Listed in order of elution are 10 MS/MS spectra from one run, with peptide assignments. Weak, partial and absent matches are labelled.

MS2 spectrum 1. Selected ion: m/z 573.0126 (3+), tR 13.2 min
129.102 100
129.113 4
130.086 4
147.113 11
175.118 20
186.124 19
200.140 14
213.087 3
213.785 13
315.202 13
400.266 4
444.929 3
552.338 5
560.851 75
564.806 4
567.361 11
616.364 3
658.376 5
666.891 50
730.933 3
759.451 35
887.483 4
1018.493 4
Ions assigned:
175.118: y1
567.361: y5
560.851: y10^2+
666.891: y12^2+
730.933: y13^2+
759.451: y14^2+
200.140: b2
552.338: y10-17^2+
658.376: y12-17^2+
186.124: int(KG)
213.087: int(PD)
129.113: imm R
First choice: AKGKPDAPTKRPPVVR
Estimated confidence: strong, 90%
Next best: none
Molecular formula: C76H133N25O20
Calculated monoisotopic mass: 1716.0159 Da
Matched intensity: 60%

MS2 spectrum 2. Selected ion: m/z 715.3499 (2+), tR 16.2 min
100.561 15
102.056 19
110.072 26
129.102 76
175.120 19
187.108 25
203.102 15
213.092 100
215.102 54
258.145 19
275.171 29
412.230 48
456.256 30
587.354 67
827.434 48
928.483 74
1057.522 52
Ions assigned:
275.171: y2
412.230: y3
827.434: y7
928.483: y8
1057.522: y9
215.102: b2
129.102: y1-18
258.145: y2-17
187.108: a2
203.102: int(TT)
102.056: imm E
110.072: imm H
First choice: VDGTETTSNLHQK
Estimated confidence: very strong, 99%
Next best: none
Molecular formula: C58H96N18O24
Calculated monoisotopic mass: 1428.6845 Da
Matched intensity: 68%

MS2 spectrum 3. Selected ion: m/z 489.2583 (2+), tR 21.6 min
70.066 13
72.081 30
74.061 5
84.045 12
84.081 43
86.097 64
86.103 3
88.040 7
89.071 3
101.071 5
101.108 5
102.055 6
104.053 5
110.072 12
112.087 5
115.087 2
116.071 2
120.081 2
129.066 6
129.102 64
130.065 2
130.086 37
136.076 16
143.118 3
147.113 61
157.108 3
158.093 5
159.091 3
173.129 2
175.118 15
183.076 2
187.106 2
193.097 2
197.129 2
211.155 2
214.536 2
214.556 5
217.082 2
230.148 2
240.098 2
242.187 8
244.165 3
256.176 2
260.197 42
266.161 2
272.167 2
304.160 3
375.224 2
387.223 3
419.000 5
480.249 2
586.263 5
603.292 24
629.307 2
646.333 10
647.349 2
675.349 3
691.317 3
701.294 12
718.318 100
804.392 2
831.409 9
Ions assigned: none
First choice: no confident match

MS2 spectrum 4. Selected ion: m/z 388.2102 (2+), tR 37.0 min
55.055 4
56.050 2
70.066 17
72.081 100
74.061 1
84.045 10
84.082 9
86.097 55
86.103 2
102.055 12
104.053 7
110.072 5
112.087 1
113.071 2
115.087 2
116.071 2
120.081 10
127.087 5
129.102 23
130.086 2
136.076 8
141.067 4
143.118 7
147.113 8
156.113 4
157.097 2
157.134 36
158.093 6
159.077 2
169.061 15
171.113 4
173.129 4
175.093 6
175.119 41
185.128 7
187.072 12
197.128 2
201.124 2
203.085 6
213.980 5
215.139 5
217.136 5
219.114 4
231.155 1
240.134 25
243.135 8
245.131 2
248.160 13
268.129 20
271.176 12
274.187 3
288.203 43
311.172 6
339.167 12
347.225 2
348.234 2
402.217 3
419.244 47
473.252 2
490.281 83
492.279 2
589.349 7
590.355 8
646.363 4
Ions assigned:
175.119: y1
288.203: y2
419.244: y3
490.281: y4
589.349: y5
187.072: b2
158.093: y1-17
271.176: y2-17
402.217: y3-17
473.252: y4-17
169.061: b2-18
268.129: b3-18
339.167: b4-18
102.055: a1
159.077: a2
129.102: int(GV-28)
143.118: int(VA-28)
157.097: int(GV)
171.113: int(VA)
203.085: int(AM)
217.136: int(ML-28)
245.131: int(ML)
72.081: imm V
84.045: imm E-18
86.097: imm L/I
104.053: imm M
112.087: imm R-17
First choice: EGVAMLR
Estimated confidence: very strong, 98%
Next best: none
Molecular formula: C32H58N10O10S
Calculated monoisotopic mass: 774.4058 Da
Matched intensity: 70%

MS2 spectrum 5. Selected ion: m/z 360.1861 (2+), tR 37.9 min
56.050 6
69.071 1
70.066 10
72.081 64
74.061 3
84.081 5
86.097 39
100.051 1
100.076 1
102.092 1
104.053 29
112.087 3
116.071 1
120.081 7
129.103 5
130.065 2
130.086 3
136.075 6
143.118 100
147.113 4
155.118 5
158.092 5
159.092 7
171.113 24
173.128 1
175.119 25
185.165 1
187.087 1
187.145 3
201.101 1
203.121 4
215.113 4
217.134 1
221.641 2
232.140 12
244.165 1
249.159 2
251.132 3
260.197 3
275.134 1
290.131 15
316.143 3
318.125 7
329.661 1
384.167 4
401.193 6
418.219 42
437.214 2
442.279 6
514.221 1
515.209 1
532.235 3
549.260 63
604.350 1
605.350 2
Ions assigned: none
First choice: unassigned

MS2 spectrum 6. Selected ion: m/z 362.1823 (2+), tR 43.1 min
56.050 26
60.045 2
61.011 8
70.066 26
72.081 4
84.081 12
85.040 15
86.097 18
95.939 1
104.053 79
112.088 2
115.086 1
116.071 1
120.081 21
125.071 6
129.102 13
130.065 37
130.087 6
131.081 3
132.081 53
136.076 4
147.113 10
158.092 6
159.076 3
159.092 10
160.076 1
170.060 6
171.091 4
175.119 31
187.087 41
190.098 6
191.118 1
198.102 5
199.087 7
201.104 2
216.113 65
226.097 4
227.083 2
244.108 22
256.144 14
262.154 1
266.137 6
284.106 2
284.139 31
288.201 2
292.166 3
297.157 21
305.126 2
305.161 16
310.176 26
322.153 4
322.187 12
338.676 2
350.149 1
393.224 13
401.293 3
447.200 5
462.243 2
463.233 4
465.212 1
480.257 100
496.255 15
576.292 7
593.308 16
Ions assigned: none
First choice: no peptide assigned

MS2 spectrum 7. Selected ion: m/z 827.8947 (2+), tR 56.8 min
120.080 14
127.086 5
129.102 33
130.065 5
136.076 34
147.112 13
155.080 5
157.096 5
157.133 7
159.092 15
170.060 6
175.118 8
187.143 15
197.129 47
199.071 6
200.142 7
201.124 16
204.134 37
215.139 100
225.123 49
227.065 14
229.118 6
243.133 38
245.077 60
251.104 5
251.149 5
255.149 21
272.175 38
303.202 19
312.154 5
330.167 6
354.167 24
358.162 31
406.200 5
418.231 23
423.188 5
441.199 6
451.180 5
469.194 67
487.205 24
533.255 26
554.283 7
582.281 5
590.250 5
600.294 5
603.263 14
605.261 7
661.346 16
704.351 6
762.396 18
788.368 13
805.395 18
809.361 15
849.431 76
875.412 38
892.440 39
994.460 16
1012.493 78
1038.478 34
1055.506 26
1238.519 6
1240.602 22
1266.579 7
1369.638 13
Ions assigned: none
First choice: unknown

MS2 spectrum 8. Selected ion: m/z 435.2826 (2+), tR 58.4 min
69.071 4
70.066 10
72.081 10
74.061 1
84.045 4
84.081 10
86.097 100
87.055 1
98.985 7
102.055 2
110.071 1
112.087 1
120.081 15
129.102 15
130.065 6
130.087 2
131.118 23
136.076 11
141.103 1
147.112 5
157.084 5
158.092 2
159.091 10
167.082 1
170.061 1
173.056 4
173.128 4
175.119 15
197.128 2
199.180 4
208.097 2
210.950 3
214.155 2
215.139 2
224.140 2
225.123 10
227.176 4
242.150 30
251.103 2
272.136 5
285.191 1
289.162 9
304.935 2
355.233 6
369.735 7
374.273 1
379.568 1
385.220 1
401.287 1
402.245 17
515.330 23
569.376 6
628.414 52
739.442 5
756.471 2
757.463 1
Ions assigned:
175.119: y1
289.162: y3
402.245: y4
515.330: y5
628.414: y6
756.471: y7
242.150: b2
355.233: b3
158.092: y1-17
272.136: y3-17
385.220: y4-17
739.442: y7-17
224.140: b2-18
225.123: b2-17
214.155: a2
199.180: int(LL-28)
227.176: int(LL)
84.045: imm Q-17
86.097: imm L/I
112.087: imm R-17
First choice: IQLLLGGR
Estimated confidence: strong, 95%
Next best: none
Molecular formula: C39H72N12O10
Calculated monoisotopic mass: 868.5494 Da
Matched intensity: 62%

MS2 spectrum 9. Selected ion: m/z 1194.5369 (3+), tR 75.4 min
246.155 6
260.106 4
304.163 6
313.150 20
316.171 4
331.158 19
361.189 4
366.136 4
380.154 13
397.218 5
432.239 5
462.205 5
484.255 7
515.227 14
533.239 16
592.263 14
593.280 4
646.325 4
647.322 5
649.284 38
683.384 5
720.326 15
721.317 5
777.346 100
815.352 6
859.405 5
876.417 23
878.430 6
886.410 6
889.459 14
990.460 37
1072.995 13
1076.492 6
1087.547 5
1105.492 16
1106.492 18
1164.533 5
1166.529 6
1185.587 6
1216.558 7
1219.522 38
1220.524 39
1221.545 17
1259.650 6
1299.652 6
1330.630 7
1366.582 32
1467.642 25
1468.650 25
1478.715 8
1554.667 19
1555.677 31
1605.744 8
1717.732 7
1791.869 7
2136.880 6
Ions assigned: none
First choice: unassigned

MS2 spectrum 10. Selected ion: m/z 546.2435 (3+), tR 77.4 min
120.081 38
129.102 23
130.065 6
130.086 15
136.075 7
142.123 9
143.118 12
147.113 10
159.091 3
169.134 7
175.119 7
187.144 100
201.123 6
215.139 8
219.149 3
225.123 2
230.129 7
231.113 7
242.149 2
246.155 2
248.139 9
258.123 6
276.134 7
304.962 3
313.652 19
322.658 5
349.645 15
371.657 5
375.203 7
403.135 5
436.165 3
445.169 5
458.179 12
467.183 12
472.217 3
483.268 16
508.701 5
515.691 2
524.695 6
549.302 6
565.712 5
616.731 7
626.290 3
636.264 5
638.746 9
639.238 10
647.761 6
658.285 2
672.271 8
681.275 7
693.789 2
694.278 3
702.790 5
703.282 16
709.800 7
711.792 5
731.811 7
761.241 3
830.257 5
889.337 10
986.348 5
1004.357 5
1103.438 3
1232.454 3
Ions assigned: none
First choice: unidentified

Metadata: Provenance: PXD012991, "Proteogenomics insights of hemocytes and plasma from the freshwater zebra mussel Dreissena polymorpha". The biological source of the sample is Dreissena polymorpha. Digested with trypsin. Instrument = Q Exactive.